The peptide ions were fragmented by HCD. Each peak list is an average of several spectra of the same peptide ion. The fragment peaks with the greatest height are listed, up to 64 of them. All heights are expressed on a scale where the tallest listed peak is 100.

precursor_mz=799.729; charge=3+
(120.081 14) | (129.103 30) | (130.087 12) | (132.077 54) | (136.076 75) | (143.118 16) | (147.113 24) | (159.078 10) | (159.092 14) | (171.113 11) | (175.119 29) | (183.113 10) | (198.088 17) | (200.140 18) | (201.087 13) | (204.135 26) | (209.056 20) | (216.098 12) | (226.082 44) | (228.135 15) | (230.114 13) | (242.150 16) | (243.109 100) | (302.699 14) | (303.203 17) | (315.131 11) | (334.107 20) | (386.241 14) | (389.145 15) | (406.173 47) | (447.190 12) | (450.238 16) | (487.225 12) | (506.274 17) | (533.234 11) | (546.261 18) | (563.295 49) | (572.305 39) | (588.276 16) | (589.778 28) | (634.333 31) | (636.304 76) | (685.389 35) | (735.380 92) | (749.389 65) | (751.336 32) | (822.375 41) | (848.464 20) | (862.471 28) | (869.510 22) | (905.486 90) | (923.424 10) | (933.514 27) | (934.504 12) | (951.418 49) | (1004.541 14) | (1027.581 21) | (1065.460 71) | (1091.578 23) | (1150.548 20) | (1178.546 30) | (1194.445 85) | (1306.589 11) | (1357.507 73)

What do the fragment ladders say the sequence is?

Taking the precursor at m/z 799.729 with its charge of 3+, we get a neutral mass of 2396.165 Da.

The y-ion series, read from the C-terminus, with a start of 19.018 (water plus a proton):
y1 147.113: +128.095 = K
y2 204.135: +57.022 = G
y3 303.203: +99.068 = V
y4 450.238: +147.035 = M(+15.99)
y(n) 636.304: +186.066 = possibly W, or A + D, or E + G (order not shown)
y(n) 749.389: +113.085 = L/I
y(n) 862.471: +113.082 = L/I
y(n) 933.514: +71.043 = A
y(n) 1004.541: +71.027 = A
y(n) 1091.578: +87.037 = S
What is left from the last y ion to MH+: 1305.59 = residues not identified by this step

Take a proton (1.007) as the start and read the b series from the N-terminus:
b(n) 487.225: +486.218 = residues not identified by this step
b(n) 588.276: +101.051 = T
b(n) 751.336: +163.060 = Y
b(n) 822.375: +71.039 = A
b(n) 951.418: +129.043 = E
b(n) 1065.460: +114.042 = N
b(n) 1178.546: +113.086 = L/I

From b 1178.546, y 1091.578 and the neutral mass: 128.06 = Q

Reading, N- to C-terminus: [gap 486.218]TYAENLQSAALL[gap 186.066]M(ox)VGK (unresolved stretches are given as masses). L stands for leucine or isoleucine, which have the same mass.

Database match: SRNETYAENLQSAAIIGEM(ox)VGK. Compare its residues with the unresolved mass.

The gap of 486.218 is SRNE, calculated 486.219.
The gap of 186.066 is GE, calculated 186.064.
Total: 2396.164 Da calculated, 2396.165 Da from the precursor.

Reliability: 0.99
Annotation:
mz,ion
147.113,y1
204.135,y2
303.203,y3
450.238,y4
636.304,y6
749.389,y7
862.471,y8
933.514,y9
1004.541,y10
1091.578,y11
487.225,b4
588.276,b5
751.336,b6
822.375,b7
951.418,b8
1065.460,b9
533.234,b9²⁺
1178.546,b10
589.778,b10²⁺
129.103,y1-H2O
130.087,y1-NH3
386.241,y4-CH4SO
572.305,y6-CH4SO
685.389,y7-CH4SO
869.510,y9-CH4SO
1027.581,y11-CH4SO
923.424,a8
1150.548,a10
143.118,internal-IG-CO
159.078,internal-SA
171.113,internal-IG
198.088,internal-QS-H2O
200.140,internal-NL-CO
201.087,internal-AE
216.098,internal-QS
228.135,internal-NL
230.114,internal-SAA
242.150,internal-LQ
315.131,internal-AEN
334.107,internal-GEM(ox)
447.190,internal-IGEM(ox)
136.076,immonium Y
934.504,y9 13C